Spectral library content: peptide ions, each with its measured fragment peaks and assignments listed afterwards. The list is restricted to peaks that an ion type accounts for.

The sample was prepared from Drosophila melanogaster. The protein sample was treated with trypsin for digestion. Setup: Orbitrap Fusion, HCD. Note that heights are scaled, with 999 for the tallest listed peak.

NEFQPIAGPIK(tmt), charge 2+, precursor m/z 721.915
• 120.081 : 721 [imm F]
• 183.149 : 424 [internal PI-CO]
• 211.144 : 201 [internal PI]
• 216.097 : 558 [a2]
• 226.082 : 235 [b2-H2O]
• 226.118 : 63 [internal QP]
• 230.170 : 689 [whole tag]
• 244.092 : 876 [b2]
• 276.134 : 183 [internal FQ]
• 282.181 : 105 [internal PIA]
• 339.203 : 94 [internal QPI]
• 373.151 : 59 [b3-H2O]
• 374.135 : 75 [b3-NH3]
• 376.275 : 729 [y1]
• 391.160 : 541 [b3]
• 462.806 : 47 [y7²⁺]
• 489.359 : 88 [y2]
• 586.412 : 537 [y3]
• 643.433 : 929 [y4]
• 714.470 : 812 [y5]
• 827.552 : 179 [y6]
• 924.607 : 999 [y7]
• 1035.639 : 69 [y8-NH3]
Assignment confidence: very high, 99%

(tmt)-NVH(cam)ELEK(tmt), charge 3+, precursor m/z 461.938
• 110.071 : 567 [imm H]
• 230.169 : 659 [whole tag]
• 319.184 : 999 [b3²⁺]
• 344.212 : 104 [b1]
• 376.275 : 463 [y1]
• 383.705 : 508 [b4²⁺]
• 415.286 : 55 [a2]
• 426.250 : 723 [b2-NH3]
• 440.247 : 276 [b5²⁺]
• 443.281 : 79 [b2]
• 455.934 : 140 [prec-H2O³⁺]
• 471.266 : 158 [y5²⁺]
• 487.307 : 231 [y2-H2O]
• 504.768 : 275 [b6²⁺]
• 505.317 : 407 [y2]
• 520.799 : 150 [y6²⁺]
• 618.401 : 202 [y3]
• 637.360 : 84 [b3]
• 738.409 : 128 [a4]
• 747.444 : 98 [y4]
• 766.400 : 110 [b4]
• 851.493 : 43 [a5]
• 879.486 : 68 [b5]
• 941.521 : 45 [y5]
• 1008.527 : 72 [b6]
Assignment confidence: high, 90%

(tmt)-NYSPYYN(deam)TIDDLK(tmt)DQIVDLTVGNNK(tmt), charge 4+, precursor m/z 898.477
• 136.075 : 999 [imm Y]
• 187.144 : 94 [internal TI-CO]
• 201.124 : 176 [internal TV]
• 215.139 : 104 [internal TI]
• 230.170 : 817 [whole tag]
• 344.213 : 234 [b1]
• 376.276 : 386 [y1]
• 473.293 : 159 [y2-NH3]
• 490.319 : 513 [y2]
• 507.276 : 149 [b2]
• 594.309 : 682 [b3]
• 604.362 : 177 [y3]
• 644.357 : 156 [y4-NH3]
• 661.382 : 977 [y4]
• 701.403 : 142 [internal DDLK(tmt)]
• 714.435 : 95 [internal LK(tmt)DQ]
• 760.452 : 316 [y5]
• 854.425 : 767 [b5]
• 861.498 : 216 [y6]
• 989.493 : 96 [a6]
• 1017.481 : 143 [b6]
• 1018.489 : 163 [b6 13C]
• 1024.026 : 131 [b13²⁺]
• 1081.536 : 325 [b14²⁺]
• 1132.513 : 127 [b7]
• 1145.574 : 345 [b15²⁺]
• 1171.659 : 97 [y9-NH3]
• 1202.113 : 179 [b16²⁺]
• 1309.158 : 216 [b18²⁺]
Assignment confidence: high, 95%

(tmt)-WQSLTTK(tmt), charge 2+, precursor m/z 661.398
• 230.170 : 999 [whole tag]
• 376.276 : 348 [y1]
• 388.253 : 103 [a1]
• 416.249 : 199 [b1]
• 477.322 : 119 [y2]
• 544.306 : 147 [b2]
• 578.371 : 213 [y3]
• 631.339 : 166 [b3]
• 691.453 : 70 [y4]
• 726.410 : 52 [b4-H2O]
• 744.420 : 105 [b4]
• 778.484 : 162 [y5]
• 827.457 : 47 [b5-H2O]
• 845.467 : 139 [b5]
• 889.516 : 75 [y6-NH3]
• 906.544 : 164 [y6]
Assignment confidence: very high, 99%